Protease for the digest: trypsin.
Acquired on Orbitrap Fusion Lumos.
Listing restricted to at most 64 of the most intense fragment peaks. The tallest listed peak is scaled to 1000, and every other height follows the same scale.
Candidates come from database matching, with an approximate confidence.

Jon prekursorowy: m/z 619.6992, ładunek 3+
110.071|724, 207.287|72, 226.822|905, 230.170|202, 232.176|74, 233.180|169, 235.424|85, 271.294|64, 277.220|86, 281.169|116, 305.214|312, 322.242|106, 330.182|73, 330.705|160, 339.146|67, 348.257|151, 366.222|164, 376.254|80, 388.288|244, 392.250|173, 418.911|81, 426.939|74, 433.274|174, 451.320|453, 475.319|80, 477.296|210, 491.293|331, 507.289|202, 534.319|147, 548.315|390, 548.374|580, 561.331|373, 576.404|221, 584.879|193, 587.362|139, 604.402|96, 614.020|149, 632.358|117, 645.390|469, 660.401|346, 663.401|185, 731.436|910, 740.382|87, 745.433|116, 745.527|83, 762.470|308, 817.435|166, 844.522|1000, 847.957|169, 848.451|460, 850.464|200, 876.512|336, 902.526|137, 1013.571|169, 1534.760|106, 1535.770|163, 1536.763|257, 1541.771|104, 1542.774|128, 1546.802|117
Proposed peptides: {"[TMTpro]-QQVALHNVS[Formyl]PK[TMTpro]": "80%", "[TMTpro]-QQVAIHNVS[Formyl]PK[TMTpro]": "10%"}
These differ only by I and L, which have the same mass.
Measured neutral mass: 1856.076 Da
Assigned peaks for the first candidate:
110.071  Imm-H
305.214  tag ion
433.274  b1
451.320  y1
491.293  b6++
507.289  y6++
548.315  b7++
548.374  y2
561.331  b2
614.020  precursor-NH3+++
645.390  y3-H2O
660.401  b3
663.401  y3
731.436  b4
762.470  y4
844.522  b5
876.512  y5
1013.571  y6